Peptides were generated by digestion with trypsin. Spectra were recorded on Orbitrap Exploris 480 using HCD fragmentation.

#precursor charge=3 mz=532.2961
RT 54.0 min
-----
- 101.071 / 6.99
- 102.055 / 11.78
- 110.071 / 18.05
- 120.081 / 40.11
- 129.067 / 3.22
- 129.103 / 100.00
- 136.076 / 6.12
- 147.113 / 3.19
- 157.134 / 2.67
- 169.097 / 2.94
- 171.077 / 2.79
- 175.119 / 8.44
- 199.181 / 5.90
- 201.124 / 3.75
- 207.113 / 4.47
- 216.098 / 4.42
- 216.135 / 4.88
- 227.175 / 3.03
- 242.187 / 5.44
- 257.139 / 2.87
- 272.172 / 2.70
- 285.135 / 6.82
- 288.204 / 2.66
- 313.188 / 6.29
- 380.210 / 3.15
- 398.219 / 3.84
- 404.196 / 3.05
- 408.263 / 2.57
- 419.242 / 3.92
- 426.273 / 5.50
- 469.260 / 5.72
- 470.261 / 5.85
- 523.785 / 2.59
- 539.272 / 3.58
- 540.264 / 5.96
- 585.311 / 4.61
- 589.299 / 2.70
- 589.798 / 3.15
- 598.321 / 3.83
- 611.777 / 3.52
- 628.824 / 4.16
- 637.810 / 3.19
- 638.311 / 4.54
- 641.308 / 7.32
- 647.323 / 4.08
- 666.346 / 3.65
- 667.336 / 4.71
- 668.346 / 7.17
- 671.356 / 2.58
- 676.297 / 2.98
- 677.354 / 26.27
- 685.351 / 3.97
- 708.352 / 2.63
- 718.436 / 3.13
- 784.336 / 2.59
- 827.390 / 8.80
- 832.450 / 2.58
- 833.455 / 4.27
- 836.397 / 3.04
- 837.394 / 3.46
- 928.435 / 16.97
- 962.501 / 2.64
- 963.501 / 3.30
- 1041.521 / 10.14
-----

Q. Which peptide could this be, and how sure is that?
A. LKPSKLTWTAMYR
Probability correct: 0.99

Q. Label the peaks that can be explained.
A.
  136.08 Y immonium
  175.12 y1+
  242.19 b2+
  313.19 int(KPS)
  408.26 b4-H2O+
  426.27 b4+
  540.26 y4+
  585.31 y9++
  628.82 y10++
  641.31 y5+
  668.35 y11-H2O++
  677.35 y11++
  827.39 y6+
  928.44 y7+
  1041.52 y8+

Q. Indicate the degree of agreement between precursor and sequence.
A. Taking 532.2973 as the calculated m/z, the error equals -2.3 ppm.

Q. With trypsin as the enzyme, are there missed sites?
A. 1 left uncut: after K5.